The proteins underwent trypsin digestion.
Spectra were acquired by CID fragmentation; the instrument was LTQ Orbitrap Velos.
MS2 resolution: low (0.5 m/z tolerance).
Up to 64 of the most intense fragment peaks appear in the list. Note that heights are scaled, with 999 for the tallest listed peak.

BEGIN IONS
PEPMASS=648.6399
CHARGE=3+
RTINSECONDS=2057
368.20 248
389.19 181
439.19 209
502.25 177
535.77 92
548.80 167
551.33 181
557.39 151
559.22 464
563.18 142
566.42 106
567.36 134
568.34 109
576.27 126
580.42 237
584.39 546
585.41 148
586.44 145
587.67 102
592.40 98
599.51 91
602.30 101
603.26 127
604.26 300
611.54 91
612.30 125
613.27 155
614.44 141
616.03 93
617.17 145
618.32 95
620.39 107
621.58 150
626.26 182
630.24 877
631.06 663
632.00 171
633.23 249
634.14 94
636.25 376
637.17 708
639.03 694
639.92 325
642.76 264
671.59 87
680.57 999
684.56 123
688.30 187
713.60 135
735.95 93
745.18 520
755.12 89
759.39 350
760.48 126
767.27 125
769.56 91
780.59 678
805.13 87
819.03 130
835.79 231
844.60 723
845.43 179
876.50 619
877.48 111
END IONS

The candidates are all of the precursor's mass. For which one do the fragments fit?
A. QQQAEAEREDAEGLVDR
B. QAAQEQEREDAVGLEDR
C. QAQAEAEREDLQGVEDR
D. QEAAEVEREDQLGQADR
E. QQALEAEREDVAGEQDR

A, i.e. QQQAEAEREDAEGLVDR. Totals of matched b and y ions: 12 for A, 5 for B, 3 for C, 0 for D and 5 for E.

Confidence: very high, 99%
Ion assignments: 389.19: y3; 559.22: y5; 688.30: y6; 759.39: y7; 580.42: y10++; 680.57: y12++; 745.18: y13++; 780.59: y14++; 844.60: y15++; 535.77: b9++; 767.27: b7-H2O; 502.25: y4 or y9++; 642.76: prec-H2O+++; 760.48: y7 iso1